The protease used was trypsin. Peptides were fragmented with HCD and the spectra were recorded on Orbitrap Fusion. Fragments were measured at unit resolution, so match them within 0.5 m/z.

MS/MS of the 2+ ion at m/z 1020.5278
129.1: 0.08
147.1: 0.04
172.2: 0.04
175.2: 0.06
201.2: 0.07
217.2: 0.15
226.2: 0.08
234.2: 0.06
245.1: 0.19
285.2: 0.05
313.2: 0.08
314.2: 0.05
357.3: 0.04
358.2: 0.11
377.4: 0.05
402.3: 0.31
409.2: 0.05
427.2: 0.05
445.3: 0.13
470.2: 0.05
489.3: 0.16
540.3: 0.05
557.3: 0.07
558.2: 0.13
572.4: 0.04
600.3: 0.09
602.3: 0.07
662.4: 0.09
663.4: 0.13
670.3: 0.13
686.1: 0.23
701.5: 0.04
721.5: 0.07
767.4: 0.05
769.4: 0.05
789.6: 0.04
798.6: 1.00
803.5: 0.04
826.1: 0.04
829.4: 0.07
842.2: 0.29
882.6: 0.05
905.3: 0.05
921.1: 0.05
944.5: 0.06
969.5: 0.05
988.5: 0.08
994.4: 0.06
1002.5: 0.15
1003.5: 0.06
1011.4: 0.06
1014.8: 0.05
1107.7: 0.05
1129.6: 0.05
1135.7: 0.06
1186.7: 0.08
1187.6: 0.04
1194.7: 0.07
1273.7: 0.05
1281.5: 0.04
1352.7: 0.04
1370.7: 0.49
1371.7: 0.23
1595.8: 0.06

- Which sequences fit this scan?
  * MLLSPGAPSGGQDQVLSPASK 0.99

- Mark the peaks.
  129.1: y1-H2O | 147.1: y1 | 217.2: a2 or y2-NH3 | 234.2: y2 | 245.1: b2 | 358.2: b3 | 402.3: y4 | 427.2: b4-H2O | 445.3: b4 | 489.3: y5 | 602.3: y6 | 670.3: b7 | 686.1: y14 2+ | 701.5: y7 | 721.5: y15 2+ | 767.4: b8 | 798.6: y17 2+ | 829.4: y8 | 842.2: y18 2+ | 944.5: y9 | 1129.6: y11 | 1186.7: y12 | 1187.6: y12 13C | 1194.7: b13-NH3 | 1273.7: y13 | 1352.7: y14-H2O | 1370.7: y14 | 1371.7: y14 13C | 1595.8: y17

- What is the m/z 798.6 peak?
  The identity of the m/z 798.6 peak is y17 2+: the last 17 residues (PGAPSGGQDQVLSPASK), charge 2+.

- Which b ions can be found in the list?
  b2, b3, b4, b7 and b8.

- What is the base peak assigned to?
  The ion y17 2+ accounts for m/z 798.6: the last 17 residues (PGAPSGGQDQVLSPASK), charge 2+.